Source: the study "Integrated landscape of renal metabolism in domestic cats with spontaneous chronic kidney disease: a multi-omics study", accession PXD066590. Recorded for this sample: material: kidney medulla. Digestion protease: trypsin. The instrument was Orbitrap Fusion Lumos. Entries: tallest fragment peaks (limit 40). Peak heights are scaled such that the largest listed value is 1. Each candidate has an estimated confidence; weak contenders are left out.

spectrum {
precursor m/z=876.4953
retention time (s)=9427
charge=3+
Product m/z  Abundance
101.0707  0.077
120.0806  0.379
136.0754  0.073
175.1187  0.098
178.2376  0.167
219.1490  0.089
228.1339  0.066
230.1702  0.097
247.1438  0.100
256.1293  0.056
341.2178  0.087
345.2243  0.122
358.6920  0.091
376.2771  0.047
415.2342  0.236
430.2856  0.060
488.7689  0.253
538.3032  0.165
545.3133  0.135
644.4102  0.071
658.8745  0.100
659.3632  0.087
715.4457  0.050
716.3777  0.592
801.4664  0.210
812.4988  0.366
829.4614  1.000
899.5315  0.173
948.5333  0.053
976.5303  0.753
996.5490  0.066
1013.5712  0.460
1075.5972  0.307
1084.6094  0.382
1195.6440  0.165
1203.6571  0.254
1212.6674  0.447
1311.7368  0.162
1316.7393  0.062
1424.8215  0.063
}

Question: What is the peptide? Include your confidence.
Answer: (tmt)-SIDNGIFVQLVQANSPASLVGLR
Reliability: very high, 99%

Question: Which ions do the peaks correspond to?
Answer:
y1 175.12
y3 345.22
y6 644.41
y7 715.45
y8 812.50
y9 899.53
y10 1013.57
y11 1084.61
y12 1212.67
y13 1311.74
y14 1424.82
b2 430.29
b3 545.31
b5 716.38
b6 829.46
b7 976.53
b8 1075.60
b9 1203.66
b10 1316.74
y10-NH3 996.55
y12-NH3 1195.64
a6 801.47
a7 948.53
internal-FV-CO 219.15
internal-VQ 228.13
internal-FV 247.14
internal-SPA 256.13
internal-VQL 341.22
imm Q 101.07
imm F 120.08
cleaved tag 230.17

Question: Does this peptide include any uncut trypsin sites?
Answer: Count: 0.